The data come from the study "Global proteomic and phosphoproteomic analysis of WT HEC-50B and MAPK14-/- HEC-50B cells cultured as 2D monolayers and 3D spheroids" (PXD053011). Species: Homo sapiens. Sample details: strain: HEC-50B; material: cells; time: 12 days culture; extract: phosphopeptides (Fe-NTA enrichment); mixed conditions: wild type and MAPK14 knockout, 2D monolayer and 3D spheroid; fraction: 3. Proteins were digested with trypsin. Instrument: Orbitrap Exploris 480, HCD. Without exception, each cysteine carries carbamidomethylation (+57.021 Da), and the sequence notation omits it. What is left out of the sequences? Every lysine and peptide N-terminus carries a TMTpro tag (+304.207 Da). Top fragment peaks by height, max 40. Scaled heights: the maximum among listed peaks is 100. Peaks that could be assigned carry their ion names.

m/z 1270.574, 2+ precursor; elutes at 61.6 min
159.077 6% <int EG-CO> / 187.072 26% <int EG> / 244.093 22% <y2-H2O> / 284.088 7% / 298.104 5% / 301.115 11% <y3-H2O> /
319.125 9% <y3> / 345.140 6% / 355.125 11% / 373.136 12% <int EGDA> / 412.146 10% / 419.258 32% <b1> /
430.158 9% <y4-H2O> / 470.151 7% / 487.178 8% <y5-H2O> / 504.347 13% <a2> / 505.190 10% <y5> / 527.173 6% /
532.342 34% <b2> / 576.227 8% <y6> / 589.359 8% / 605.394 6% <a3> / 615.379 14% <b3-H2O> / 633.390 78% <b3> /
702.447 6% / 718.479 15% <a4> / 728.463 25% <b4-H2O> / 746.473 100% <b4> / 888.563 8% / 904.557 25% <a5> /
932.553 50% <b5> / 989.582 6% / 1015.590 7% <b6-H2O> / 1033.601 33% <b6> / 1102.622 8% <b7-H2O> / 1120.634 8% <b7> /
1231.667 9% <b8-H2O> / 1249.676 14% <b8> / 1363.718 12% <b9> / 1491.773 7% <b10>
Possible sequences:
- NLTLWTSENQGDEGDAGEGEN	0.99
Modified residues: only the fixed ones | Calculated monoisotopic mass: 2539.1271 Da | Matched intensity: 88% | Backbone bonds with an ion: 13 of 20 | Observed mass: 2539.133 Da | Specificity: one end was not made by the enzyme | Residues the ladder does not order: G11-D15, G17-E18, G19-N21